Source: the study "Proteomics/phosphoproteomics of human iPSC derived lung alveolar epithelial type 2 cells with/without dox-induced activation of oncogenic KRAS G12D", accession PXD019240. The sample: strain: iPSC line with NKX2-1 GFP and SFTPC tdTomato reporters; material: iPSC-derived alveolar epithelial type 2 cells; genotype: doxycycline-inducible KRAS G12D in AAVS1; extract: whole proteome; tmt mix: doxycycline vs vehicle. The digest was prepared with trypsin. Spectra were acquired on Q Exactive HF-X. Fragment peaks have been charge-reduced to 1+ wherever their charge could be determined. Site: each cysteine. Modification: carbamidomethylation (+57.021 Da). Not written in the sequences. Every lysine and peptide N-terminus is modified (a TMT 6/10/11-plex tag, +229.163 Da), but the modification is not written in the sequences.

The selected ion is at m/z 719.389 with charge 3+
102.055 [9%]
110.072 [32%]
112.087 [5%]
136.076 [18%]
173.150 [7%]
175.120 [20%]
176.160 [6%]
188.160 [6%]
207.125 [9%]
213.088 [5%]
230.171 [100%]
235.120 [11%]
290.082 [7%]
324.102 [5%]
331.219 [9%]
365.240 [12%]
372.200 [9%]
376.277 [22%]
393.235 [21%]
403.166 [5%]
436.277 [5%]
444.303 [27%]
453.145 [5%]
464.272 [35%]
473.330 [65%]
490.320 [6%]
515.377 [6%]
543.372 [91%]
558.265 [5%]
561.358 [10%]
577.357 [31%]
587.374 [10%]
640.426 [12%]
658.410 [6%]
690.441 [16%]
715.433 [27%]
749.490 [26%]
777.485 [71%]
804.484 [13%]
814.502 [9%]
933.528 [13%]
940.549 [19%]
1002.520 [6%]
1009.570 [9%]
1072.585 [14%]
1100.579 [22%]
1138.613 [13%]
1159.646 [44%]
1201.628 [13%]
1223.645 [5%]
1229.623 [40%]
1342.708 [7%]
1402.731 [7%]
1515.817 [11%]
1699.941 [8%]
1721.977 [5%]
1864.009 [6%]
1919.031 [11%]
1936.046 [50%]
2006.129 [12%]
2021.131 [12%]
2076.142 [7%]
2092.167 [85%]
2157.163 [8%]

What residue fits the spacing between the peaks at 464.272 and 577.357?
gap=113.085; residue=leucine or isoleucine (L/I); residue mass=113.084

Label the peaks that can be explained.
{"y1 +R": 175.120, "y8": 1223.645, "b1 +Y": 393.235, "b2 +A": 464.272, "b3 +I": 577.357, "b4 +L": 690.441, "b5 +N": 804.484, "b6 +E": 933.528, "y3-CH4SO": 372.200, "y5-CH4SO": 558.265, "y10-CH4SO": 1402.731, "y11-CH4SO": 1515.817, "y13-CH4SO": 1699.941, "b8-H2O": 1159.646, "a1": 365.240, "a2": 436.277, "immonium E": 102.055, "immonium R-NH3": 112.087, "immonium Y": 136.076, "tag ion": 230.171}

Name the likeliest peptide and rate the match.
YAILNEPFKGEM(+15.99)NR
ID confidence: 99%

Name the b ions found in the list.
b1, b2, b3, b4, b5 and b6.